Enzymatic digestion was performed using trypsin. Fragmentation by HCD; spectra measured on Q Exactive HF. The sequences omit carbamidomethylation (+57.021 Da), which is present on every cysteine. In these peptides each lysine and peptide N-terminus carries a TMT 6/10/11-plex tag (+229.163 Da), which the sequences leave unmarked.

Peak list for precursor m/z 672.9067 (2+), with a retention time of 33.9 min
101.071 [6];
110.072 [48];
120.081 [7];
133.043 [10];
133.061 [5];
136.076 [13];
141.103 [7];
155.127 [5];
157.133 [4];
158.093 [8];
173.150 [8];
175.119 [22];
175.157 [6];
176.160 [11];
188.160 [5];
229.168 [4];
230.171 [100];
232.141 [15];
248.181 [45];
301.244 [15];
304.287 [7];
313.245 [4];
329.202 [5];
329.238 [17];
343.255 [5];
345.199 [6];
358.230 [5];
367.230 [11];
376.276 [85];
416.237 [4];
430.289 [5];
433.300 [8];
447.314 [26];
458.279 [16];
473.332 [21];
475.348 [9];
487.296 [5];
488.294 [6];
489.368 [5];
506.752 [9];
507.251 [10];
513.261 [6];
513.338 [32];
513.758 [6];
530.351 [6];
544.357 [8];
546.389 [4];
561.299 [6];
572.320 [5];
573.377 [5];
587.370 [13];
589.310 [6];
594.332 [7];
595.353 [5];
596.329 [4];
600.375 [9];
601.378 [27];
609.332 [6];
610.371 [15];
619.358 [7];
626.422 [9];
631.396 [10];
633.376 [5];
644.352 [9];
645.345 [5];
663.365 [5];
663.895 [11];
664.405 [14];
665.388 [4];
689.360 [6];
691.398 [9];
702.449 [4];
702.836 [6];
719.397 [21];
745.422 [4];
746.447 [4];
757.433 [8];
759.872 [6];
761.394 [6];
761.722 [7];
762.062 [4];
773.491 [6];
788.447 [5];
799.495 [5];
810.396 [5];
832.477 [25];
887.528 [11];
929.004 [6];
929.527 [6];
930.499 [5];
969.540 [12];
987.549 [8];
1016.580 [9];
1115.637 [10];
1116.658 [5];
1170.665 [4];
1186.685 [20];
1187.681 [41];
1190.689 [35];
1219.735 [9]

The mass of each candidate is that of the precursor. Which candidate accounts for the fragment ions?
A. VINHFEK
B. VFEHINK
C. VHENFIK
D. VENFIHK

Answer: D (VENFIHK). Counting the matched b and y ions gives 4 for A, 4 for B, 5 for C and 12 for D.

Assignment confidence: 99%
Assigned peaks: 110.072: H immonium; 120.081: F immonium; 230.171: cleaved tag; 301.244: a(1); 329.238: b(1); 376.276: y(1); 430.289: a(2); 458.279: b(2); 513.338: y(2); 572.320: b(3); 626.422: y(3); 663.895: p-H2O++; 664.405: p-NH3++; 691.398: a(4); 719.397: b(4); 773.491: y(4); 832.477: b(5); 887.528: y(5); 969.540: b(6); 1016.580: y(6)